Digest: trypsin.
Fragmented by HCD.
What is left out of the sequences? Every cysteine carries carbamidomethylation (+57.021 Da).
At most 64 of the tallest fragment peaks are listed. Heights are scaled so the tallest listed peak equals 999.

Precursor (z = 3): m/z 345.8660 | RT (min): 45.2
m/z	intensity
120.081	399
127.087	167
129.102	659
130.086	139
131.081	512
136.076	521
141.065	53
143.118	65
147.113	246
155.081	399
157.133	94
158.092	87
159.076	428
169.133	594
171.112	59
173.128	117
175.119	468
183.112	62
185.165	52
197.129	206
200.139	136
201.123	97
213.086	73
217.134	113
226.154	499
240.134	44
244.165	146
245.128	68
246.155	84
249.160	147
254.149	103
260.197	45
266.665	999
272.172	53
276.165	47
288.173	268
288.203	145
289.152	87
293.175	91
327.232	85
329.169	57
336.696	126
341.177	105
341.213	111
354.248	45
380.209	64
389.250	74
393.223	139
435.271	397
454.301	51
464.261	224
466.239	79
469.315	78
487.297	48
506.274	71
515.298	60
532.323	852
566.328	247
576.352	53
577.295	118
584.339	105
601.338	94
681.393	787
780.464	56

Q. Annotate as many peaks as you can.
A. y2 244.165, y3^2 171.112, y4 469.315, y5 584.339, y6 681.393, y7 780.464, y8^3 293.175, b2 159.076, y2-H2O 226.154, y5-H2O 566.328, b2-H2O 141.065, a2 131.081, internal GPV 254.149, internal KPK 354.248

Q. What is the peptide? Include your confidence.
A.
#1 TGPVPDKPKP | 0.99